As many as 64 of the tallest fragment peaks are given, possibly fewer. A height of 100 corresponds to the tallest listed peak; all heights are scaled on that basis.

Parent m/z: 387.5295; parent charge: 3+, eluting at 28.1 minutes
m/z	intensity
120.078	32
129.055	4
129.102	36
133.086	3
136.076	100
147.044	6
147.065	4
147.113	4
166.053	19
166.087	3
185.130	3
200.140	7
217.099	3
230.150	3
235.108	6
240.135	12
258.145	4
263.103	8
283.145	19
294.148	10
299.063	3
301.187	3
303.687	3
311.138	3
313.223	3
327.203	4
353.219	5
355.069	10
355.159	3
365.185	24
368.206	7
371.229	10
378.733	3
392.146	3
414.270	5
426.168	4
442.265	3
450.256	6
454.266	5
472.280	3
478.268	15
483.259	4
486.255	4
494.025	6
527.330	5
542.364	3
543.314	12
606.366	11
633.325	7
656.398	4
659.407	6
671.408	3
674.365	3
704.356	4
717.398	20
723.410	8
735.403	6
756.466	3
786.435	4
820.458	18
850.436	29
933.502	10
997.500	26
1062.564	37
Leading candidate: YFDEKIAKM(+15.99)
Assignment confidence: confident
Precursor mass error: +7.2 ppm
Explained intensity: 66%
Bond coverage: 8 of 8
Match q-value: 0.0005
Protein match: D-beta-hydroxybutyrate dehydrogenase, mitochondrial (BDH1, Q02338)
Protein positions: 276-284
Protein's organism: Homo sapiens
Observed mass: 1159.567 Da
Residues whose order the peaks leave open: none
Marked peaks:
136.076 → imm. Y
120.078 → imm. F
850.436 → y7
997.500 → y8
365.185 → y3
717.398 → y6-H2O
166.053 → y1
283.145 → a2
478.268 → y4
240.135 → int EK-H2O
606.366 → y5
294.148 → y2
371.229 → int EKI
933.502 → y8-CH4SO
263.103 → int FD
200.140 → int AK
368.206 → y6(2+)
735.403 → y6
235.108 → int FD-CO
353.219 → int EKI-H2O
414.270 → y4-CH4SO
486.255 → int DEKI
426.168 → b3
786.435 → y7-CH4SO
258.145 → int EK
185.130 → int IA
313.223 → int KIA
311.138 → b2
230.150 → y2-CH4SO
303.687 → y5(2+)
301.187 → y3-CH4SO
392.146 → int FDE
542.364 → y5-CH4SO
442.265 → int EKIA
671.408 → y6-CH4SO

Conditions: Material from Homo sapiens was analysed. The sample: strain: C1R.B*35:01; material: B-lymphoblastoid cells; genotype: transfected with HLA-B*35:01; treatment: uninfected; extract: HLA class I peptides immunopurified with W6/32 antibody; fraction: pool 7. Enzyme field: none; sample not digested. The mass spectrometer used for acquisition was Q Exactive.